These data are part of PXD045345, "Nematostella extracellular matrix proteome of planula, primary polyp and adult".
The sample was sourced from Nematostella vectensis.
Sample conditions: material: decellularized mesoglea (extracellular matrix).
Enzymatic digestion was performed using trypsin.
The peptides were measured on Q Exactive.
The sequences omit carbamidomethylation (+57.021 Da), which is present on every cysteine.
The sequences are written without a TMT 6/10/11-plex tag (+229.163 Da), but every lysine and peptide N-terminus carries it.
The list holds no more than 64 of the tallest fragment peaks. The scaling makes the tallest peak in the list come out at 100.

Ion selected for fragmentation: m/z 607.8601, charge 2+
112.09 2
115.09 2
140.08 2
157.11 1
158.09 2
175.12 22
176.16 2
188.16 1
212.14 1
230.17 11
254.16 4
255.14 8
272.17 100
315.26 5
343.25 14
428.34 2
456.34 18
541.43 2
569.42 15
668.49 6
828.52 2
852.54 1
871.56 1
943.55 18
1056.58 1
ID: LLIVCDPR (very strong, 99%)
Monoisotopic mass: 1213.7056 Da | Error: +0.1 ppm | Source protein: Small ribosomal subunit protein uS2 (v1g198553, A7RKS5) | Observed mass: 1213.706 Da
Interpreted peaks: 272.17 -> y2; 175.12 -> y1; 943.55 -> b6; 456.34 -> b2; 569.42 -> b3; 343.25 -> b1; 230.17 -> whole tag; 255.14 -> y2-NH3; 668.49 -> b4; 315.26 -> a1; 254.16 -> y2-H2O; 158.09 -> y1-NH3; 828.52 -> b5; 112.09 -> Imm-R-NH3; 428.34 -> a2; 541.43 -> a3; 157.11 -> y1-H2O